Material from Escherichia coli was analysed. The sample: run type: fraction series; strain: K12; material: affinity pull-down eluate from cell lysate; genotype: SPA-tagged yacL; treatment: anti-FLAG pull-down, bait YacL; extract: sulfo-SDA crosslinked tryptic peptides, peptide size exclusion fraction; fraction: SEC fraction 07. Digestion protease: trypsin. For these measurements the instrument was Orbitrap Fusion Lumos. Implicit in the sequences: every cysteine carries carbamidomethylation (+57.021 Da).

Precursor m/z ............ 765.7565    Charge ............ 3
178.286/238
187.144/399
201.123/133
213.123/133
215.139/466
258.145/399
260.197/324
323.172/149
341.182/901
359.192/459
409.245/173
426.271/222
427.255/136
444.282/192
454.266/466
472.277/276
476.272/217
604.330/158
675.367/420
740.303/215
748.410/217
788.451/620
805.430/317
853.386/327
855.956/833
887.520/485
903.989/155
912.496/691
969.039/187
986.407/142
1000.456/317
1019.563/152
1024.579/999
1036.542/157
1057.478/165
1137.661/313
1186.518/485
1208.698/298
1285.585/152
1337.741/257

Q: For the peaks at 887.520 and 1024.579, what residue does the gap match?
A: The separation is 137.059, consistent with histidine (H) at residue mass 137.059.

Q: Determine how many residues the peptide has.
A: Residues: 22.

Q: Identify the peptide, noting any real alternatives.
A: SGLTLLTNSAEAIHVLAQSEIK
Chance of being right: 0.99

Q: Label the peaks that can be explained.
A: 260.197 (y2), 476.272 (y4), 604.330 (y5), 675.367 (y6), 788.451 (y7), 887.520 (y8), 1024.579 (y9), 1137.661 (y10), 1208.698 (y11), 1337.741 (y12), 748.410 (y14²⁺), 805.430 (y15²⁺), 855.956 (y16²⁺), 912.496 (y17²⁺), 969.039 (y18²⁺), 1019.563 (y19²⁺), 258.145 (b3), 359.192 (b4), 472.277 (b5), 903.989 (y17-NH3²⁺), 341.182 (b4-H2O), 454.266 (b5-H2O), 444.282 (a5), 187.144 (int LT-CO), 215.139 (int LT)

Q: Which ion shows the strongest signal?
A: At m/z 1024.579: y9, corresponding to the last 9 residues (HVLAQSEIK), charge 1+.